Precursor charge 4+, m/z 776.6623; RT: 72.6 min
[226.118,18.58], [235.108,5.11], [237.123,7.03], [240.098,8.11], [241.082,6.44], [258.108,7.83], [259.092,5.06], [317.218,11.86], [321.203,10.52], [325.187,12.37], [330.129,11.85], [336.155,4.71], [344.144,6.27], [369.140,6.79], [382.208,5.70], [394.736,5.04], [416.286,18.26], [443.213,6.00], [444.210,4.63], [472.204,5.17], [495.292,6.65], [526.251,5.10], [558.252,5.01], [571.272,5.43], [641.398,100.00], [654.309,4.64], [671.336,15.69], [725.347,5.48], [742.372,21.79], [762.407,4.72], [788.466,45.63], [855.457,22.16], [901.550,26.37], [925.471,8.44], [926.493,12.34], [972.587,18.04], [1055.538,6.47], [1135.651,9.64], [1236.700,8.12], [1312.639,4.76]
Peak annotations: 317.218 -> y3 +GLK; 416.286 -> y4 +V; 641.398 -> y6 +PQ; 321.203 -> y6^2+; 788.466 -> y7 +F; 394.736 -> y7^2+; 901.550 -> y8 +L; 972.587 -> y9 +A; 1135.651 -> y10 +Y; 1236.700 -> y11 +T; 444.210 -> b4; 558.252 -> b5 +N; 671.336 -> b6 +I; 742.372 -> b7 +A; 855.457 -> b8 +L; 926.493 -> b9 +A; 1055.538 -> b10 +E; 1312.639 -> b12 +EQ; 654.309 -> b6-NH3; 725.347 -> b7-NH3; 925.471 -> b17-H2O^2+; 226.118 -> PQ internal; 235.108 -> YA internal; 240.098 -> EQ-H2O internal; 241.082 -> EE-H2O internal; 258.108 -> EQ internal; 259.092 -> EE internal; 325.187 -> PQV internal; 330.129 -> AEE internal; 336.155 -> TYA internal; 344.144 -> IDD internal; 382.208 -> PQVG internal; 443.213 -> LAEE internal; 472.204 -> EDNI internal; 495.292 -> PQVGL internal
Candidate peptides: {"AKEDNIALAEEQIDDVLTYALFPQVGLK": 0.99}
Chemical formula: C140H223N33O46
Matched intensity: 94%
Species: Aliivibrio salmonicida
Measured neutral mass: 3102.620 Da
Order taken from the database: A1-D4, E11-Q12, I13-L17, P23-Q24, G26-K28

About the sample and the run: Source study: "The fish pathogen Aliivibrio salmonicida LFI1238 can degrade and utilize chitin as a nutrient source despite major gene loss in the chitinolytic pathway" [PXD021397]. Sample: Aliivibrio salmonicida LFI1238. Protein digestion was performed with trypsin. Setup: Q Exactive, HCD.